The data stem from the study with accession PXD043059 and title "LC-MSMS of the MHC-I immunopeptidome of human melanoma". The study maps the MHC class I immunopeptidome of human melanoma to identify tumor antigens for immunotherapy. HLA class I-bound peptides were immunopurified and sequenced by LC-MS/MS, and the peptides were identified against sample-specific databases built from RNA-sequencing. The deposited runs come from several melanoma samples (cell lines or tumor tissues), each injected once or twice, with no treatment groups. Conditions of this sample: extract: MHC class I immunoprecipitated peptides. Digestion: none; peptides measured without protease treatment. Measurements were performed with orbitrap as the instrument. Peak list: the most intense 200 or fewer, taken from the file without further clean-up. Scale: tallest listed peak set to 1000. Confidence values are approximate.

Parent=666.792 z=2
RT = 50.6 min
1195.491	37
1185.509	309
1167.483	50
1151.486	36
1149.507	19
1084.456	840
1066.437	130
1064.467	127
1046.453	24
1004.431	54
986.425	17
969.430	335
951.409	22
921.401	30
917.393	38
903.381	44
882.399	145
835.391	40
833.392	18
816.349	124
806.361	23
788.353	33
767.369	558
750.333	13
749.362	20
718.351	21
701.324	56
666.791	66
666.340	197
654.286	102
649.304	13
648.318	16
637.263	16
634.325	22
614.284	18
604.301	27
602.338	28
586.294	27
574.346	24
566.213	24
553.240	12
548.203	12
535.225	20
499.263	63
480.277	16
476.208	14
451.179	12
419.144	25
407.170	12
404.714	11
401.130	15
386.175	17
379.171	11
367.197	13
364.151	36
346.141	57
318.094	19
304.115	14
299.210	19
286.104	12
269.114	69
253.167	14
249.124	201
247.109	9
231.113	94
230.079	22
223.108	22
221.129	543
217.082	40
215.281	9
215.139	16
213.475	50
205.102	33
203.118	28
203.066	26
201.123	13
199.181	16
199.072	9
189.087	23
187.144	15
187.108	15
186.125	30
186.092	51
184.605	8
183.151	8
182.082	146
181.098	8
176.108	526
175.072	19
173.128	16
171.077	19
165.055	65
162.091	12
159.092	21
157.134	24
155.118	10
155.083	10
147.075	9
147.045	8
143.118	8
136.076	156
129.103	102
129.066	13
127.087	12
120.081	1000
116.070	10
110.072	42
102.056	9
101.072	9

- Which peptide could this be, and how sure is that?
  FTDSDLRNDSY (confidence 99%)

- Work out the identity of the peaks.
  120.081: imm(F)
136.076: imm(Y)
175.072: int(DS-CO)
182.082: y1+
189.087: int(TD-CO)
199.072: int(TD-H2O)
203.066: int(DS)
217.082: int(TD)
221.129: a2+
230.079: int(ND)
231.113: b2-H2O+
249.124: b2+
269.114: y2+
286.104: int(TDS-H2O)
304.115: int(TDS)
318.094: int(DSD)
346.141: b3-H2O+
364.151: b3+
419.144: int(TDSD)
451.179: b4+
499.263: int(DLRN)
548.203: b5-H2O+
566.213: b5+
637.263: y5-NH3+
654.286: y5+
666.791: parent++
749.362: y6-H2O+
767.369: y6+
835.391: b7+
882.399: y7+
969.430: y8+
1046.453: b9-H2O+
1064.467: b9+
1066.437: y9-H2O+
1084.456: y9+
1185.509: y10+

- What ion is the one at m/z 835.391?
  The ion b7+ gives the peak at m/z 835.391; it corresponds to the first 7 residues (FTDSDLR), charge 1+.

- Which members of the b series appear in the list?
  b2, b3, b4, b5, b7 and b9.